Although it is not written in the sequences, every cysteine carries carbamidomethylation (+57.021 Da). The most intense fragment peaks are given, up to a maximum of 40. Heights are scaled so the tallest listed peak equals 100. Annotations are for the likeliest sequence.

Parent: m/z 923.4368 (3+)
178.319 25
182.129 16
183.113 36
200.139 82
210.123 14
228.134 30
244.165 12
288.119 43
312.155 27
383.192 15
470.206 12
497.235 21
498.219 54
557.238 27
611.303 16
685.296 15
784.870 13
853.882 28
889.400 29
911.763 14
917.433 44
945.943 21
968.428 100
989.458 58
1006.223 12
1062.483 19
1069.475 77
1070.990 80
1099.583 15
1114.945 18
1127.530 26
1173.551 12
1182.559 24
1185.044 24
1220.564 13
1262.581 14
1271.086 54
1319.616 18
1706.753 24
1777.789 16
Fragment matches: 200.139 a2, 210.123 b2-H2O, 228.134 b2, 288.119 internal TAD, 312.155 b3-NH3, 383.192 b4-NH3, 470.206 y3, 497.235 b5-H2O, 498.219 b5-NH3, 557.238 y4, 611.303 b6-NH3, 685.296 y5, 784.870 b15-H2O(2+), 853.882 y14(2+), 889.400 y15(2+), 917.433 prec-H2O(3+), 945.943 y16(2+), 968.428 y7, 989.458 y17(2+), 1062.483 y18-NH3(2+), 1069.475 y8, 1070.990 y18(2+), 1127.530 y19(2+), 1182.559 y9, 1185.044 y20(2+), 1220.564 y21(2+), 1262.581 y22-NH3(2+), 1271.086 y22(2+), 1319.616 y10, 1706.753 y14, 1777.789 y15
Candidate peptides: {"QVTADIYSLAGTNDHITPWQSCYK": "99%"}
Theoretical neutral mass: 2767.2912 Da; Precursor mass error: -0.9 ppm; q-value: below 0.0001; Residues the ladder does not order: Q1-V2, G11-D14, P18-W19, C22-K24

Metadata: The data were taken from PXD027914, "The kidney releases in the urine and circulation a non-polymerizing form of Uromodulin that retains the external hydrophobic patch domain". The digesting enzyme was trypsin. Spectra were acquired by HCD fragmentation.